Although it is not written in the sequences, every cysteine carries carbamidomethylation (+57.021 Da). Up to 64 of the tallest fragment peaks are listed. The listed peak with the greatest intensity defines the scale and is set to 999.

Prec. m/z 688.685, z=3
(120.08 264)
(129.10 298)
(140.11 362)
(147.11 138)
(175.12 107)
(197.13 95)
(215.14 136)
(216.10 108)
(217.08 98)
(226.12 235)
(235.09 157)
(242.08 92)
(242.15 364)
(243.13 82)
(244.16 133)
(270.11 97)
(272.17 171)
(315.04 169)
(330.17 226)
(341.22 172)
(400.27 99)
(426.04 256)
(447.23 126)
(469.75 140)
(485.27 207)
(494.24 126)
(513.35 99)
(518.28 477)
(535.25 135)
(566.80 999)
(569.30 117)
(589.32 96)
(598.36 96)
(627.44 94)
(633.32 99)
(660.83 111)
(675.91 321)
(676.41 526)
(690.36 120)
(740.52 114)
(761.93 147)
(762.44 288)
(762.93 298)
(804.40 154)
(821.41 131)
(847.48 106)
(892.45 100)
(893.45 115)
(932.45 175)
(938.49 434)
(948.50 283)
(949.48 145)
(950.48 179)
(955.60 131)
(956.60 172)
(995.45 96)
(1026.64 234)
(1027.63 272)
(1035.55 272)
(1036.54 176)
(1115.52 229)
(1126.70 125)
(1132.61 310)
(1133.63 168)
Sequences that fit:
- LQVYEGGGQPPPQDLPGSPK, confident, 99%
PTMs: none
Elemental formula: C92H142N24O30
Calculated mass: 2063.0324 Da
Cleavages seen: 10 of 19
Protein: Kinesin-like protein KIF18B (KIF18B, Q86Y91)
Protein positions: 387-406
Species: Homo sapiens
Measured neutral mass: 2063.033 Da
Stretches of unproven order: L1-Q2, Y4-E5, G6-Q9, P12-D14, P16-S18
Explained peaks: 147.11 is y1; 244.16 is y2; 485.27 is y5; 598.36 is y6; 938.49 is y9; 469.75 is y9++; 1035.55 is y10; 518.28 is y10++; 566.80 is y11++; 242.15 is b2; 341.22 is b3; 633.32 is b5; 932.45 is b9; 129.10 is y1-H2O; 535.25 is int. PPPQD

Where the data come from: Species sampled: Homo sapiens. Peptides were produced with trypsin as the protease. Tandem mass spectra were obtained by HCD.